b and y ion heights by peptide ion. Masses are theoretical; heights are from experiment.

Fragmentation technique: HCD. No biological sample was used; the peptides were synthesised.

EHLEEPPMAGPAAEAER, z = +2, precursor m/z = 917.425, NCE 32
  moz 175.12 | rel_int 30 | label y1+
  moz 267.11 | rel_int 460 | label b2+
  moz 375.20 | rel_int 40 | label y3+
  moz 380.19 | rel_int 300 | label b3+
  moz 504.24 | rel_int 10 | label y4+
  moz 509.24 | rel_int 160 | label b4+
  moz 550.26 | rel_int 30 | label y11++
  moz 575.28 | rel_int 20 | label y5+
  moz 598.79 | rel_int 190 | label y12++
  moz 638.28 | rel_int 190 | label b5+
  moz 743.37 | rel_int 40 | label y7+
  moz 800.39 | rel_int 110 | label y8+
  moz 852.90 | rel_int 20 | label y16++
  moz 871.43 | rel_int 70 | label y9+
  moz 1002.47 | rel_int 30 | label y10+
  moz 1099.52 | rel_int 160 | label y11+
  moz 1196.57 | rel_int 1000 | label y12+
  moz 1325.62 | rel_int 130 | label y13+
  moz 1454.66 | rel_int 140 | label y14+
  moz 1567.74 | rel_int 110 | label y15+

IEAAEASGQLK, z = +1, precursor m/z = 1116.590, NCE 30
  moz 243.13 | rel_int 150 | label b2+
  moz 260.20 | rel_int 200 | label y2+
  moz 314.17 | rel_int 280 | label b3+
  moz 385.21 | rel_int 230 | label b4+
  moz 388.26 | rel_int 180 | label y3+
  moz 445.28 | rel_int 570 | label y4+
  moz 514.25 | rel_int 250 | label b5+
  moz 532.31 | rel_int 1000 | label y5+
  moz 585.29 | rel_int 260 | label b6+
  moz 603.35 | rel_int 800 | label y6+
  moz 672.32 | rel_int 80 | label b7+
  moz 729.34 | rel_int 110 | label b8+
  moz 732.39 | rel_int 300 | label y7+
  moz 803.43 | rel_int 190 | label y8+
  moz 857.40 | rel_int 360 | label b9+
  moz 874.46 | rel_int 460 | label y9+
  moz 970.48 | rel_int 200 | label b10+
  moz 1003.51 | rel_int 100 | label y10+

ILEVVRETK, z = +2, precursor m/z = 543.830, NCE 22
  moz 147.11 | rel_int 190 | label y1+
  moz 227.18 | rel_int 890 | label b2+
  moz 248.16 | rel_int 940 | label y2+
  moz 356.22 | rel_int 340 | label b3+
  moz 366.22 | rel_int 40 | label y6++
  moz 377.20 | rel_int 40 | label y3+
  moz 430.75 | rel_int 640 | label y7++
  moz 455.29 | rel_int 90 | label b4+
  moz 470.78 | rel_int 60 | label b8++
  moz 487.29 | rel_int 810 | label y8++
  moz 533.30 | rel_int 140 | label y4+
  moz 554.35 | rel_int 30 | label b5+
  moz 632.37 | rel_int 280 | label y5+
  moz 710.46 | rel_int 30 | label b6+
  moz 731.44 | rel_int 320 | label y6+
  moz 839.50 | rel_int 580 | label b7+
  moz 860.48 | rel_int 1000 | label y7+
  moz 940.55 | rel_int 130 | label b8+
  moz 973.57 | rel_int 130 | label y8+

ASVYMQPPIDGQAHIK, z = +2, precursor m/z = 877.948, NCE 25
  moz 258.14 | rel_int 20 | label b3+
  moz 421.21 | rel_int 80 | label b4+
  moz 538.30 | rel_int 110 | label y10++
  moz 552.25 | rel_int 80 | label b5+
  moz 653.37 | rel_int 50 | label y6+
  moz 667.85 | rel_int 20 | label y12++
  moz 680.31 | rel_int 160 | label b6+
  moz 749.38 | rel_int 70 | label y13++
  moz 768.40 | rel_int 50 | label y7+
  moz 777.36 | rel_int 20 | label b7+
  moz 978.54 | rel_int 80 | label y9+
  moz 987.50 | rel_int 20 | label b9+
  moz 1075.59 | rel_int 1000 | label y10+
  moz 1203.65 | rel_int 70 | label y11+
  moz 1334.69 | rel_int 50 | label y12+

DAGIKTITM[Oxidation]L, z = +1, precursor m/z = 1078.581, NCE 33
  moz 187.07 | rel_int 100 | label b2+
  moz 244.09 | rel_int 920 | label b3+
  moz 279.14 | rel_int 90 | label y2+
  moz 357.18 | rel_int 650 | label b4+
  moz 380.18 | rel_int 180 | label y3+
  moz 485.27 | rel_int 180 | label b5+
  moz 586.32 | rel_int 1000 | label b6+
  moz 594.32 | rel_int 40 | label y5+
  moz 699.40 | rel_int 430 | label b7+
  moz 722.41 | rel_int 280 | label y6+
  moz 800.45 | rel_int 150 | label b8+
  moz 835.50 | rel_int 30 | label y7+
  moz 892.52 | rel_int 40 | label y8+
  moz 947.49 | rel_int 40 | label b9+
  moz 963.55 | rel_int 40 | label y9+

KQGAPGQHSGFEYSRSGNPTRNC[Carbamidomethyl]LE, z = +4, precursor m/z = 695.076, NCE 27
  moz 148.06 | rel_int 80 | label y1+
  moz 257.16 | rel_int 30 | label b2+
  moz 261.14 | rel_int 10 | label y2+
  moz 385.22 | rel_int 30 | label b4+
  moz 402.71 | rel_int 160 | label b8++
  moz 445.21 | rel_int 20 | label y7++
  moz 446.23 | rel_int 140 | label b9++
  moz 474.74 | rel_int 30 | label b10++
  moz 539.29 | rel_int 20 | label b6+
  moz 548.27 | rel_int 30 | label b11++
  moz 612.79 | rel_int 30 | label b12++
  moz 630.29 | rel_int 30 | label b18+++
  moz 667.35 | rel_int 140 | label b7+
  moz 691.32 | rel_int 510 | label y5+
  moz 695.83 | rel_int 1000 | label y12++
  moz 704.32 | rel_int 170 | label y18+++
  moz 747.00 | rel_int 10 | label y19+++
  moz 748.36 | rel_int 10 | label b21+++
  moz 777.36 | rel_int 60 | label y13++
  moz 792.37 | rel_int 80 | label y6+
  moz 798.36 | rel_int 380 | label y21+++
  moz 804.41 | rel_int 10 | label b8+
  moz 822.04 | rel_int 30 | label y22+++
  moz 841.05 | rel_int 310 | label y23+++
  moz 841.88 | rel_int 60 | label y14++
  moz 877.41 | rel_int 30 | label b24+++
  moz 883.73 | rel_int 190 | label y24+++
  moz 889.42 | rel_int 20 | label y7+
  moz 915.42 | rel_int 70 | label y15++
  moz 943.93 | rel_int 270 | label y16++
  moz 944.94 | rel_int 70 | label b18++
  moz 987.44 | rel_int 350 | label y17++
  moz 1055.97 | rel_int 70 | label y18++
  moz 1197.04 | rel_int 40 | label y21++

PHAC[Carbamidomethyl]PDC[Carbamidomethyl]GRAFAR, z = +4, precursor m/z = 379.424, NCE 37
  moz 175.12 | rel_int 300 | label y1+
  moz 235.12 | rel_int 1000 | label b2+
  moz 246.16 | rel_int 50 | label y2+
  moz 306.16 | rel_int 170 | label b3+
  moz 339.20 | rel_int 100 | label y6++
  moz 393.22 | rel_int 70 | label y3+
  moz 419.21 | rel_int 390 | label y7++
  moz 464.26 | rel_int 210 | label y4+
  moz 466.19 | rel_int 100 | label b4+
  moz 476.72 | rel_int 150 | label y8++
  moz 525.25 | rel_int 80 | label y9++

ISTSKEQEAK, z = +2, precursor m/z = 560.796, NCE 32
  moz 147.11 | rel_int 370 | label y1+
  moz 201.12 | rel_int 290 | label b2+
  moz 218.15 | rel_int 500 | label y2+
  moz 347.19 | rel_int 70 | label y3+
  moz 366.70 | rel_int 110 | label y6++
  moz 410.21 | rel_int 250 | label y7++
  moz 452.22 | rel_int 50 | label b8++
  moz 460.74 | rel_int 490 | label y8++
  moz 475.25 | rel_int 210 | label y4+
  moz 504.25 | rel_int 1000 | label y9++
  moz 604.29 | rel_int 470 | label y5+
  moz 646.34 | rel_int 50 | label b6+
  moz 732.39 | rel_int 310 | label y6+
  moz 819.42 | rel_int 650 | label y7+
  moz 903.44 | rel_int 140 | label b8+
  moz 920.47 | rel_int 590 | label y8+
  moz 974.48 | rel_int 90 | label b9+
  moz 1007.50 | rel_int 740 | label y9+

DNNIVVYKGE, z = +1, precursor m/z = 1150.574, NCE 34
  moz 230.08 | rel_int 500 | label b2+
  moz 333.18 | rel_int 360 | label y3+
  moz 344.12 | rel_int 850 | label b3+
  moz 457.20 | rel_int 1000 | label b4+
  moz 496.24 | rel_int 270 | label y4+
  moz 556.27 | rel_int 450 | label b5+
  moz 595.31 | rel_int 150 | label y5+
  moz 655.34 | rel_int 160 | label b6+
  moz 694.38 | rel_int 70 | label y6+
  moz 807.46 | rel_int 10 | label y7+
  moz 818.40 | rel_int 30 | label b7+
  moz 1003.52 | rel_int 40 | label b9+

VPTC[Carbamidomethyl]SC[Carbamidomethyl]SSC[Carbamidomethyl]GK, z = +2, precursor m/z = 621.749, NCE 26
  moz 197.13 | rel_int 50 | label b2+
  moz 204.13 | rel_int 20 | label y2+
  moz 298.18 | rel_int 20 | label b3+
  moz 364.16 | rel_int 10 | label y3+
  moz 458.21 | rel_int 10 | label b4+
  moz 473.16 | rel_int 20 | label y8++
  moz 523.69 | rel_int 60 | label y9++
  moz 538.23 | rel_int 20 | label y5+
  moz 572.22 | rel_int 1000 | label y10++
  moz 698.26 | rel_int 30 | label y6+
  moz 785.29 | rel_int 90 | label y7+
  moz 945.32 | rel_int 100 | label y8+
  moz 1039.36 | rel_int 10 | label b9+
  moz 1046.37 | rel_int 190 | label y9+
  moz 1096.39 | rel_int 10 | label b10+
  moz 1143.42 | rel_int 60 | label y10+

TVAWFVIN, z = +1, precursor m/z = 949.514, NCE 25
  moz 246.14 | rel_int 320 | label y2+
  moz 272.16 | rel_int 300 | label b3+
  moz 345.21 | rel_int 160 | label y3+
  moz 458.24 | rel_int 640 | label b4+
  moz 492.28 | rel_int 340 | label y4+
  moz 605.31 | rel_int 900 | label b5+
  moz 678.36 | rel_int 180 | label y5+
  moz 704.38 | rel_int 1000 | label b6+
  moz 817.46 | rel_int 460 | label b7+

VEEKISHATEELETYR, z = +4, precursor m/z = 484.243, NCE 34
  moz 175.12 | rel_int 550 | label y1+
  moz 220.12 | rel_int 60 | label y3++
  moz 229.12 | rel_int 350 | label b2+
  moz 338.18 | rel_int 430 | label y2+
  moz 358.16 | rel_int 50 | label b3+
  moz 412.22 | rel_int 100 | label b7++
  moz 439.23 | rel_int 1000 | label y3+
  moz 447.74 | rel_int 70 | label b8++
  moz 498.26 | rel_int 160 | label b9++
  moz 499.25 | rel_int 20 | label b13+++
  moz 562.78 | rel_int 360 | label b10++
  moz 568.27 | rel_int 830 | label y4+
  moz 569.28 | rel_int 220 | label y14+++
  moz 599.34 | rel_int 90 | label b5+
  moz 612.30 | rel_int 50 | label y15+++
  moz 627.30 | rel_int 610 | label b11++
  moz 681.36 | rel_int 80 | label y5+
  moz 683.85 | rel_int 40 | label b12++
  moz 686.37 | rel_int 20 | label b6+
  moz 823.43 | rel_int 70 | label b7+
  moz 853.42 | rel_int 20 | label y14++
  moz 894.47 | rel_int 100 | label b8+
  moz 995.52 | rel_int 30 | label b9+
  moz 1124.56 | rel_int 30 | label b10+
  moz 1253.60 | rel_int 30 | label b11+

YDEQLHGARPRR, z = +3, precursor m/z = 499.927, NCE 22
  moz 166.11 | rel_int 51 | label y2++
  moz 175.12 | rel_int 122 | label y1+
  moz 279.10 | rel_int 337 | label b2+
  moz 356.72 | rel_int 357 | label y6++
  moz 408.14 | rel_int 102 | label b3+
  moz 425.25 | rel_int 327 | label y7++
  moz 481.79 | rel_int 378 | label y8++
  moz 536.20 | rel_int 51 | label b4+
  moz 545.82 | rel_int 480 | label y9++
  moz 610.34 | rel_int 1000 | label y10++
  moz 649.28 | rel_int 51 | label b5+
  moz 662.33 | rel_int 327 | label b11++
  moz 667.86 | rel_int 847 | label y11++
  moz 786.34 | rel_int 51 | label b6+

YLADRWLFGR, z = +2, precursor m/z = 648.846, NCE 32
  moz 175.12 | rel_int 240 | label y1+
  moz 232.14 | rel_int 90 | label y2+
  moz 277.15 | rel_int 250 | label b2+
  moz 348.19 | rel_int 40 | label b3+
  moz 379.21 | rel_int 120 | label y3+
  moz 417.74 | rel_int 1000 | label y6++
  moz 463.22 | rel_int 20 | label b4+
  moz 475.25 | rel_int 50 | label y7++
  moz 492.29 | rel_int 90 | label y4+
  moz 510.77 | rel_int 80 | label y8++
  moz 567.31 | rel_int 70 | label y9++
  moz 619.32 | rel_int 120 | label b5+
  moz 678.37 | rel_int 220 | label y5+
  moz 805.40 | rel_int 50 | label b6+
  moz 918.48 | rel_int 140 | label b7+
  moz 1020.54 | rel_int 10 | label y8+
  moz 1065.55 | rel_int 110 | label b8+
  moz 1122.57 | rel_int 120 | label b9+